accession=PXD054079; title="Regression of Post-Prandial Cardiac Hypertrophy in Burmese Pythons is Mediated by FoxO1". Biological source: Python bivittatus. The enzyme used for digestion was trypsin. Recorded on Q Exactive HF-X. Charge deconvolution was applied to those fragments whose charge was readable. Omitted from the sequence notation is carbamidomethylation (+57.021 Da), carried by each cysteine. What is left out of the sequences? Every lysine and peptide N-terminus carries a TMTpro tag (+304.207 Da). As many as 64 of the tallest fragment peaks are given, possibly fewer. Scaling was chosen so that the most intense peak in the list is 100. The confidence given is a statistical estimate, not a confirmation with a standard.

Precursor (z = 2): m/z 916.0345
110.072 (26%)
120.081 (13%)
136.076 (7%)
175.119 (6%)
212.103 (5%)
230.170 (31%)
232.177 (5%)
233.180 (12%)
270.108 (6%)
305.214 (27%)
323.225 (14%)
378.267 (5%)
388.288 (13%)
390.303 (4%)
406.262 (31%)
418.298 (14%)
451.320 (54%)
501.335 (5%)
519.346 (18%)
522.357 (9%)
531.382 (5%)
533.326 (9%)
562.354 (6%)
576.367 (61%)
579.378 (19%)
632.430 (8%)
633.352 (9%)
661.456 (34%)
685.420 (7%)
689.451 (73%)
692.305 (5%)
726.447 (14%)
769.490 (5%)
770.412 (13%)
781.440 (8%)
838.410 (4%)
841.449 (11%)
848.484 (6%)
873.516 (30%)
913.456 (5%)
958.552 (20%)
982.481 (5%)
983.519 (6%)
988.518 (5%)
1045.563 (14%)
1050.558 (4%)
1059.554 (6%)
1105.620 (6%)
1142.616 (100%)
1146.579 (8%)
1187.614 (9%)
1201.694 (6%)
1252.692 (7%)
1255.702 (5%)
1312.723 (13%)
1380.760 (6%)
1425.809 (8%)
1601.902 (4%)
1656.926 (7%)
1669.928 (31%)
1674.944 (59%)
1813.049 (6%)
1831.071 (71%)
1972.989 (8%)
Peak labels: y1 451.32, y2 579.38, y3 726.45, y4 873.52, y6 1045.56, y7 1142.62, y8 1255.70, y9 1312.72, y10 1425.81, b1 406.26, b2 519.35, b3 576.37, b4 689.45, b7 958.55, b8 1105.62, b9 1252.69, b10 1380.76, y2-NH3 562.35, b2-H2O 501.34, a1 378.27, a4 661.46, p 1831.07, int(PGD) 270.11, int(PGDFFQ) 692.31, imm F 120.08, whole tag 305.21
Putative peptide: TLGLPGDFFQK (0.99)
Mods: only the fixed ones | Elemental formula: C74[13C]14H137N15[15N]4O22 | Theoretical neutral mass: 1830.0537 Da | Explained intensity: 62% | Bond coverage: 9 of 10 | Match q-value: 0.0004 | Source protein: Bifunctional epoxide hydrolase 2-like (LOC103065207, A0A9F2RC18) | Residues whose order the peaks leave open: G6-D7